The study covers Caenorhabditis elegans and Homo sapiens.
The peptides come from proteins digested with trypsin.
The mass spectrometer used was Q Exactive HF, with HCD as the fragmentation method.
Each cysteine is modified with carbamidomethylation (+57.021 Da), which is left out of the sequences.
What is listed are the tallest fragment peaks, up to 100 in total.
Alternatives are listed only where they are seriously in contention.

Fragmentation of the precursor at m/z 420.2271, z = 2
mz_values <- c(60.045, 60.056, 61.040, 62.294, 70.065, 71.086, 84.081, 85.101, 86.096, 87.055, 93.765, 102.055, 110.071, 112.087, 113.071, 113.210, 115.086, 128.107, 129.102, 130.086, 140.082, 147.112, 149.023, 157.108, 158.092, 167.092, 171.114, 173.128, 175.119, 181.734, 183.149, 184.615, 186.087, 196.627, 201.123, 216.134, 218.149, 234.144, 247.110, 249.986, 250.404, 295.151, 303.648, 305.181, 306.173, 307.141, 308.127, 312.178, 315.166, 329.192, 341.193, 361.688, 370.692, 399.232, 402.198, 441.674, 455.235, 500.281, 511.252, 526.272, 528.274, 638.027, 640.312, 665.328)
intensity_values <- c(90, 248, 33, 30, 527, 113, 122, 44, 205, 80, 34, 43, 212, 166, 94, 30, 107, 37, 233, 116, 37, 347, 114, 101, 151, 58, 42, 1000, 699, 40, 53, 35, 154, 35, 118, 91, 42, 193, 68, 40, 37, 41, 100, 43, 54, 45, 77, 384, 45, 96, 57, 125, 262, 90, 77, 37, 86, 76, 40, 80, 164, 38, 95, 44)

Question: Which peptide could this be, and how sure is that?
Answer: KANDVHR, probability 85%

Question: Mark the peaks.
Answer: 84.08: imm K-17, 87.06: imm N, 110.07: imm H, 112.09: imm R-17, 157.11: y1-18, 158.09: y1-17, 175.12: y1, 295.15: y2-17, 312.18: y2, 500.28: a5, 511.25: b5-17, 526.27: y4, 528.27: b5, 640.31: y5, 665.33: b6

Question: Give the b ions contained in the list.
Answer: b5 and b6.

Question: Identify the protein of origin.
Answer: Solute carrier organic anion transporter family member (CELE_K02G10.5, X5LV99, Caenorhabditis elegans), residues 272 to 278.